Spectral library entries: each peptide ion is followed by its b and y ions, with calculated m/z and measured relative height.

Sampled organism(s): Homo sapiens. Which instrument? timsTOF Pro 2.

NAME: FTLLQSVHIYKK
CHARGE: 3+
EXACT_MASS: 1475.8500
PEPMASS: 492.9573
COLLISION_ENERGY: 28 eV
# m/z;Relative;Annotation
437.761;304;y7(2+)
501.790;523;y8(2+)
551.355;437;y4
558.332;999;y9(2+)
614.874;304;y10(2+)
665.398;644;y11(2+)
688.414;512;y5
787.482;161;y6
874.515;369;y7
1002.573;315;y8
1115.657;150;y9

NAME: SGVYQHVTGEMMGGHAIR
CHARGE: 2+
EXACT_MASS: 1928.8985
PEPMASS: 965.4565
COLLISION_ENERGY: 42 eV
# m/z;Relative;Annotation
741.382;415;y7
771.378;473;b7
872.423;999;y8
872.426;426;b8
1058.487;615;y10
1159.535;331;y11
1395.662;358;y13
1434.614;58;b14

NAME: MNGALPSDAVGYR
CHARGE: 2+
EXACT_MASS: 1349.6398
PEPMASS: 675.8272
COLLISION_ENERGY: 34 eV
# m/z;Relative;Annotation
303.112;649;b3
374.149;942;b4
395.204;448;y3
487.233;397;b5
565.309;572;y5
584.286;525;b6
680.336;778;y6
767.368;417;y7
864.421;999;y8
977.505;391;y9
1105.564;556;y11
1219.607;752;y12

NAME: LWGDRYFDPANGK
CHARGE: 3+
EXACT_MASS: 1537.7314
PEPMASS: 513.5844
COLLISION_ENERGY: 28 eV
# m/z;Relative;Annotation
300.171;611;b2
318.177;296;y3
389.214;559;y4
486.267;451;y5
527.243;596;b8(2+)
591.781;631;y10(2+)
601.294;412;y6
611.288;655;b10(2+)
620.291;951;y11(2+)
628.320;999;b5
713.331;384;y12(2+)
1053.479;320;b8

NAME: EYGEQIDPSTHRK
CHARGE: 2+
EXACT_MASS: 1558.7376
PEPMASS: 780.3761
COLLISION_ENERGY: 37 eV
# m/z;Relative;Annotation
479.177;418;b4
607.236;614;b5
725.405;999;y6
835.347;627;b7
840.432;888;y7
953.516;738;y8
1019.432;607;b9
1081.575;581;y9
1267.639;575;y11

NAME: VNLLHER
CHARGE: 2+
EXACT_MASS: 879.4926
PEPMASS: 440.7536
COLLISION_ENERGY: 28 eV
# m/z;Relative;Annotation
441.220;380;y3
554.305;888;y4
667.389;864;y5
706.388;896;b6
781.432;999;y6

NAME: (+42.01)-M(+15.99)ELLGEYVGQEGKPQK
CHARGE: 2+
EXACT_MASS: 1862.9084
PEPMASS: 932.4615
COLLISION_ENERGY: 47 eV
# m/z;Relative;Annotation
319.096;873;b2
372.224;559;y3
432.180;999;b3
500.319;578;y4
545.264;710;b4
557.341;408;y5
602.285;672;b5
686.383;302;y6
731.328;572;b6
814.442;698;y7
871.463;616;y8
894.391;754;b7
970.532;748;y9
993.460;383;b8
1050.481;565;b9
1133.595;609;y10
1262.638;371;y11
1319.659;578;y12
1432.743;63;y13
1545.827;748;y14

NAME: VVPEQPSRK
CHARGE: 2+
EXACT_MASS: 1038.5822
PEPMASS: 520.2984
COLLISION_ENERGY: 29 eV
# m/z;Relative;Annotation
487.299;408;y4
615.357;242;y5
744.400;497;y6
841.453;999;y7
940.521;451;y8

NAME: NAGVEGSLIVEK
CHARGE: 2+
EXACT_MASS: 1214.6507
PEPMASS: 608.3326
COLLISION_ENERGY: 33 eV
# m/z;Relative;Annotation
186.087;61;b2
243.109;118;b3
276.155;92;y2
342.177;203;b4
375.224;131;y3
471.220;97;b5
488.308;245;y4
528.241;80;b6
601.392;165;y5
615.273;9;b7
688.424;102;y6
728.357;116;b8
745.445;555;y7
841.441;33;b9
874.488;999;y8
940.510;40;b10
973.556;218;y9
1030.578;532;y10
1101.615;16;y11

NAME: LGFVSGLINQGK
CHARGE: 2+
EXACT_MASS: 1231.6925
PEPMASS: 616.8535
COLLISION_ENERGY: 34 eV
# m/z;Relative;Annotation
318.181;793;b3
332.193;775;y3
417.250;406;b4
446.236;963;y4
559.320;939;y5
672.404;533;y6
674.387;618;b7
729.425;684;y7
816.457;999;y8
901.514;811;b9
915.526;460;y9
1029.573;678;b10
1062.594;581;y10
1119.616;623;y11

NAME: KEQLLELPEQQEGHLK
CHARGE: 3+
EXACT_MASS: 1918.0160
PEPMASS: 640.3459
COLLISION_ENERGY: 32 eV
# m/z;Relative;Annotation
260.197;177;y2
371.211;327;b6(2+)
386.203;195;b3
427.753;427;b7(2+)
454.277;277;y4
476.279;297;b8(2+)
499.287;225;b4
533.270;451;y9(2+)
540.800;223;b9(2+)
583.320;158;y5
589.812;353;y10(2+)
604.830;349;b10(2+)
612.372;239;b5
654.333;287;y11(2+)
668.859;287;b11(2+)
711.378;351;y6
741.414;335;b6
830.420;393;b14(2+)
839.437;377;y7
854.498;999;b7
886.963;191;b15(2+)
895.968;219;y15(2+)
968.480;401;y8
1065.532;261;y9
1080.594;152;b9
1178.616;102;y10
1208.652;253;b10
1307.659;170;y11
1420.743;183;y12

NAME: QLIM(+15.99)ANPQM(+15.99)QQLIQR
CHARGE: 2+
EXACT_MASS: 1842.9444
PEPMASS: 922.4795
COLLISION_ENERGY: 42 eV
# m/z;Relative;Annotation
303.178;557;y2
355.234;720;b3
657.404;770;y5
687.349;999;b6
785.463;524;y6
912.461;753;b8
1157.609;573;y9
1271.652;647;y10
1315.613;516;b11
1342.690;254;y11
1428.697;385;b12

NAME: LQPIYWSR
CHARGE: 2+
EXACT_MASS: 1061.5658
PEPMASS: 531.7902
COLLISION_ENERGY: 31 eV
# m/z;Relative;Annotation
242.150;638;b2
448.230;481;y3
611.294;661;y4
724.378;513;y5
821.430;999;y6

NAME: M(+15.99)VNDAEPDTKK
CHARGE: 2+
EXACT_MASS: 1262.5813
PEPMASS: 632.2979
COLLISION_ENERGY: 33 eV
# m/z;Relative;Annotation
588.335;999;y5
676.261;455;b6
717.378;714;y6
788.415;669;y7
1017.485;820;y9